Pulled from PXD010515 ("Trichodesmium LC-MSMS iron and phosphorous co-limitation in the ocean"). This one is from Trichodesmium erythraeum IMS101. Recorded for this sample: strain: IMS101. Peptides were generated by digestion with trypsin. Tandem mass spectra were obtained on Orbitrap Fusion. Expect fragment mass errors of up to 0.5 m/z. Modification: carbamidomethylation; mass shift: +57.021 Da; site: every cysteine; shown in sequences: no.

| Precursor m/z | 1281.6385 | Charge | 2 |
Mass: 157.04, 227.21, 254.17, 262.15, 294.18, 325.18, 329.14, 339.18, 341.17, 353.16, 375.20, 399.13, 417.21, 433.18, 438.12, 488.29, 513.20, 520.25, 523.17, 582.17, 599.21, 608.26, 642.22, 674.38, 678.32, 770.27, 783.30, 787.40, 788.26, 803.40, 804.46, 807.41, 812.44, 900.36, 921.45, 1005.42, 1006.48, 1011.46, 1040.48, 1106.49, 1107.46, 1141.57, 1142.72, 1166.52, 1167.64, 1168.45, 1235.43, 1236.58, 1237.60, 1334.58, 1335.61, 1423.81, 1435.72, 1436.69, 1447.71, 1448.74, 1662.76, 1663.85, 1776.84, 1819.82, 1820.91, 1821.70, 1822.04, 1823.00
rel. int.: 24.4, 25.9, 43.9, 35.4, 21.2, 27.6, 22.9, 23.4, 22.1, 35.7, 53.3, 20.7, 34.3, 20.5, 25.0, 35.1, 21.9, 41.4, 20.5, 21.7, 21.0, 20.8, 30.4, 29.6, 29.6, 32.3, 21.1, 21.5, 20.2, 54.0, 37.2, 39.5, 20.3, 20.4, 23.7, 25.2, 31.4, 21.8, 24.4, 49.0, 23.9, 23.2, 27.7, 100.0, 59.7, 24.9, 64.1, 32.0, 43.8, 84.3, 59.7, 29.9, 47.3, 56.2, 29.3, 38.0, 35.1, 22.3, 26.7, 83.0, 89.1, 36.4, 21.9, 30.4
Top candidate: TSLDNQQLSQIVETSDEWIISR [secure, 99%]
Chemical formula: C109H176N30O41
Calculated monoisotopic mass: 2561.2609 Da
Precursor error: +0.6 ppm
Share of listed intensity explained: 37%
Cleavages seen: 13 of 21
Protein match: Beta-ketoacyl-[acyl-carrier-protein] synthase III (fabH, Q114K0)
Location: 18-39
Species: Trichodesmium erythraeum
Observed mass: 2561.262 Da
Order not fixed by the main ion series: T1-D4, N5-Q7, S9-Q10, S15-D16, S21-R22
Marked peaks: 157.04 = y1-H2O | 262.15 = y2 | 375.20 = y3 | 399.13 = b4-H2O | 417.21 = b4 | 488.29 = y4 | 513.20 = b5-H2O | 642.22 = b6-NH3 | 674.38 = y5 | 770.27 = b7-NH3 | 787.40 = b7 | 803.40 = y6 | 900.36 = b8 | 1005.42 = y8 | 1106.49 = y9 | 1107.46 = y9 isotope | 1235.43 = y10 | 1236.58 = y10 isotope | 1334.58 = y11 | 1335.61 = y11 isotope | 1447.71 = y12 | 1662.76 = y14 | 1663.85 = y14 isotope